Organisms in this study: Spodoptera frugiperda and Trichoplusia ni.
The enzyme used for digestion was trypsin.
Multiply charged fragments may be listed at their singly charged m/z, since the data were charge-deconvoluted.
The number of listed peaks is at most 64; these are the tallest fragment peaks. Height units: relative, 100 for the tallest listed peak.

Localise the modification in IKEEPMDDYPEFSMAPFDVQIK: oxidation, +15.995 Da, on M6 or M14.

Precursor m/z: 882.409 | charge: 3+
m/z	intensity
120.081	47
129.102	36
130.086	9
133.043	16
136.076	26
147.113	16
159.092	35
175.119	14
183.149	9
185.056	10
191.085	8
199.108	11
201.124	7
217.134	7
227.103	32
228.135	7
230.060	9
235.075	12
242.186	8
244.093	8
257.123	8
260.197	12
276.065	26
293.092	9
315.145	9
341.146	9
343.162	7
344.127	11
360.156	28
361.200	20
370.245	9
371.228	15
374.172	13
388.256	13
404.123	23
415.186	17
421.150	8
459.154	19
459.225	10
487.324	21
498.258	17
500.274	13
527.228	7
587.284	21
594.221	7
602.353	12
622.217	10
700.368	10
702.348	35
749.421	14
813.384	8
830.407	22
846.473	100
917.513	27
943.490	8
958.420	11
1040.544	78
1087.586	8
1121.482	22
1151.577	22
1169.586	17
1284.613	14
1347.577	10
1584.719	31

Agreement with b8+ at 958.420, b9+ at 1121.482 and y10+ at 1151.577 is found for M14 but not for M6. The location is M14: IKEEPMDDYPEFSM[Oxidation]APFDVQIK.

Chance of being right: 99%
Fragment annotation:
120.081: imm F
129.102: y1-H2O+
130.086: y1-NH3+
136.076: imm Y
147.113: y1+
242.186: b2+
260.197: y2+
343.162: int DVQ
344.127: int PMD
360.156: int PFD
370.245: y3-H2O+
371.228: b3+
374.172: int PEF
388.256: y3+
459.154: int PMDD
459.225: int PFDV
487.324: y4+
500.274: b4+
587.284: int PFDVQ
602.353: y5+
622.217: int PMDDY
700.368: int PFDVQI
749.421: y6+
846.473: y7+
917.513: y8+
958.420: b8+
1087.586: y10-CH4SO+
1121.482: b9+
1151.577: y10+
1347.577: b11+